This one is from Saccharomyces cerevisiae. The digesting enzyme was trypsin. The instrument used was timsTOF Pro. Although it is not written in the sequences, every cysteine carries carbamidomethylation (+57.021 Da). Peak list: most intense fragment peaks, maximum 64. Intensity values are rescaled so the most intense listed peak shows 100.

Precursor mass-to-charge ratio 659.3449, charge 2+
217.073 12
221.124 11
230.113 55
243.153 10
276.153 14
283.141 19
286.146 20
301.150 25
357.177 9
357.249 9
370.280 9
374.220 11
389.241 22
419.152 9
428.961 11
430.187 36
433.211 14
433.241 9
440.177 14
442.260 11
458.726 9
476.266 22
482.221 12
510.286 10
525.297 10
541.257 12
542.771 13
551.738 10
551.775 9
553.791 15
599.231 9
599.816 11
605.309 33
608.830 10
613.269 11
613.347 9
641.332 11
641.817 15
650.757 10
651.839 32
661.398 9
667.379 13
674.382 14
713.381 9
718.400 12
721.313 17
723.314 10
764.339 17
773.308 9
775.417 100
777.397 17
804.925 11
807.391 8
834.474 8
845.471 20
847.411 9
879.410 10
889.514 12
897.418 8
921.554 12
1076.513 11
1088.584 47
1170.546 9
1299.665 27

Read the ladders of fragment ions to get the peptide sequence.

For precursor m/z 659.3449 and charge 2+: neutral mass 1316.675 Da.

From the C-terminus, the y series, with water plus one proton (19.018) as its origin:
y2 276.153: +257.135 = a gap that could be A + W, or E + K, or R + T
y3 389.241: +113.088 = L/I
y4 476.266: +87.025 = S
y5 605.309: +129.043 = E
y6 718.400: +113.091 = L/I
y7 775.417: +57.017 = G
y 1088.584: +313.167 = a stretch that the mass alone does not identify
Subtracting the last y ion from MH+: 229.10 = a gap that could be Q + T

Reading the b ions from the N-terminus, with a proton (1.007) as the start:
b2 230.113: +229.106 = a gap that could be Q + T
b3 301.150: +71.037 = A
b4 430.187: +129.037 = E
b 713.381: +283.194 = a stretch that the mass alone does not identify

Given the precursor mass, the b ion at 430.187 and the y ion at 775.417 break bonds that are 113.09 apart: L/I

Together the steps give <gap 229.106>AELGLESL<gap 257.135>, with each open stretch written as its mass. Each L may be isoleucine.

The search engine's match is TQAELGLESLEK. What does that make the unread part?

TQ accounts for the 229.106 gap (calc. 229.106).
EK accounts for the 257.135 gap (calc. 257.138).
Calculated mass 1316.682 Da; observed 1316.675 Da.

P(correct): 0.99
Ions assigned:
y2 276.153
y3 389.241
y4 476.266
y5 605.309
y6 718.400
y7 775.417
y10 1088.584
y11++ 608.830
b2 230.113
b3 301.150
b4 430.187
b7 713.381
y11-H2O++ 599.816
b3-H2O 283.141